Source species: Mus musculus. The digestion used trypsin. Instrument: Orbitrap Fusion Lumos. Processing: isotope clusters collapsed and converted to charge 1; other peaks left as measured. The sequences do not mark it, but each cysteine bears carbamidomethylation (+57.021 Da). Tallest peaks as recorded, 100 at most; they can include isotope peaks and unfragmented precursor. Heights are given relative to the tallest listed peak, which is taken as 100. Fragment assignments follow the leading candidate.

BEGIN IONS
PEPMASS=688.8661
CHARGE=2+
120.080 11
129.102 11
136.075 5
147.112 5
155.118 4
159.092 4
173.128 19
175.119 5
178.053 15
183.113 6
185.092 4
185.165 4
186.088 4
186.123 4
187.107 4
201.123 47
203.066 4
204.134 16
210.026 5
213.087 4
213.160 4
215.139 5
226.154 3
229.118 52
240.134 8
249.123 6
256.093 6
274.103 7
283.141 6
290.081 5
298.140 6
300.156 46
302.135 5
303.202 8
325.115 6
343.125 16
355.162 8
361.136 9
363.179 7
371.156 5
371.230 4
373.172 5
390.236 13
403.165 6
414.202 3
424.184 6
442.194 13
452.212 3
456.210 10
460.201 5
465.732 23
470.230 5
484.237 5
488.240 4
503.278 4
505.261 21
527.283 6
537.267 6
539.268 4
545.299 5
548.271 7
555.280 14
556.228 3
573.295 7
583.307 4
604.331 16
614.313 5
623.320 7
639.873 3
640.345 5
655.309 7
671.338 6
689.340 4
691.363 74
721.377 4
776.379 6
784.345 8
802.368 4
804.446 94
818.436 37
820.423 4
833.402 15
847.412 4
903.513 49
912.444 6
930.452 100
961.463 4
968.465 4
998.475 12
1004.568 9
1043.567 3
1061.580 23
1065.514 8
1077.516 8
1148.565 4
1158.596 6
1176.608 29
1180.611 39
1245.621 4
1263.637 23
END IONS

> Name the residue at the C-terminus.
Lysine, i.e. K.

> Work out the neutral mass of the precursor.
Subtract 1.00728 from the m/z and multiply the result by 2: 1375.718 Da.

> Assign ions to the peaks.
129.102 [y1-H2O], 147.112 [y1], 173.128 [a2], 183.113 [b2-H2O], 185.165 [int. VI-CO], 186.123 [y2-H2O], 187.107 [y2-NH3], 201.123 [b2], 203.066 [int. SD], 204.134 [y2], 213.160 [int. VI], 256.093 [int. DGT-H2O], 274.103 [int. DGT], 298.140 [b3-H2O], 302.135 [int. SVD], 303.202 [y3], 355.162 [b4-H2O], 361.136 [int. SDGT], 371.230 [int. GTVI], 373.172 [b4], 390.236 [y4], 456.210 [b5-H2O], 488.240 [y5-NH3], 505.261 [y5], 555.280 [b6-H2O], 604.331 [y6], 623.320 [y13-H2O²⁺], 691.363 [y7], 804.446 [y8], 903.513 [y9], 1004.568 [y10], 1043.567 [y11-H2O], 1061.580 [y11], 1158.596 [y12-H2O], 1176.608 [y12], 1245.621 [y13-H2O], 1263.637 [y13]

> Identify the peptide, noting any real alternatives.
{"LSDGTVISVDSVGK": "99%"}

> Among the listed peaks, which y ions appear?
y1, y2, y3, y4, y5, y6, y7, y8, y9, y10, y11, y12 and y13.